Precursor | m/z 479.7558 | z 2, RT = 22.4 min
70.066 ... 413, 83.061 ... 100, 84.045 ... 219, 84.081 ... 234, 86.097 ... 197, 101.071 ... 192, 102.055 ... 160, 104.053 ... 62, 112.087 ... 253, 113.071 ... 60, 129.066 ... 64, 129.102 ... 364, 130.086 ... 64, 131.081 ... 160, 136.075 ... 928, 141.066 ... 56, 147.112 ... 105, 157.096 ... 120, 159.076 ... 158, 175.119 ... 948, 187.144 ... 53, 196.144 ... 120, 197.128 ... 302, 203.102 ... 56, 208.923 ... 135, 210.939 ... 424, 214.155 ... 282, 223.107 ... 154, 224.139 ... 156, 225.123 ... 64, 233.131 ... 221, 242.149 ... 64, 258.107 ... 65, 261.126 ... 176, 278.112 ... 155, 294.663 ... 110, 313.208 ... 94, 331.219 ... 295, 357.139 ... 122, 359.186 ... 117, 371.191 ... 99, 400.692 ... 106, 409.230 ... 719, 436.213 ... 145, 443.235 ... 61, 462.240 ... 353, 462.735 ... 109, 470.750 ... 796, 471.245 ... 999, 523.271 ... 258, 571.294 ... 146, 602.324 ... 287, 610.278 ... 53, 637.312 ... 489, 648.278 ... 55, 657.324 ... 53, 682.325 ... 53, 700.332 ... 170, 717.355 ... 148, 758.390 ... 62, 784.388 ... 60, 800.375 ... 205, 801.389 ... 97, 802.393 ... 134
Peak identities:
E-18 immonium: 84.045
L/I immonium: 86.097
a(1): 101.071
E immonium: 102.055
R-17 immonium: 112.087
y(1): 175.119
a(2): 214.155
b(2)-18: 224.139
b(2)-17: 225.123
b(2): 242.149
y(4)^2+: 294.663
y(2)-18: 313.208
y(2): 331.219
y(5)^2+: 359.186
b(3): 371.191
y(3)-17: 443.235
parent-18^2+: 470.750
parent-17^2+: 471.245
y(4)-17: 571.294
b(5)-18: 610.278
y(5)-17: 700.332
y(5): 717.355
b(6): 784.388
Peptide: QLEQERR
Confidence in the match: highly likely, 85%
Precursor error: -2.2 ppm
Explained intensity: 42%
Bond coverage: 4 of 6
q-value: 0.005
Measured neutral mass: 957.497 Da
Order not shown by the fragments: Q1-L2, Q4-E5

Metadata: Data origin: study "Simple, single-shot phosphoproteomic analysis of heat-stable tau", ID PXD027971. Species listed for the study: Macaca mulatta and Rattus norvegicus. Heat-stable (boiled, high salt, beta-mercaptoethanol) brain lysate; DTT or TCEP reduction, iodoacetamide alkylation, trypsin digestion, C18 desalting; total or TiO2-enriched phosphopeptides; nanoAcquity C18 140 min gradient, Q Exactive Plus, top-20 DDA HCD. Conditions of this sample: material: dorsolateral prefrontal cortex; time: 25.3 years of age; age group: aged; extract: heat-stable fraction, total lysate (unenriched). Peptides were generated by digestion with trypsin.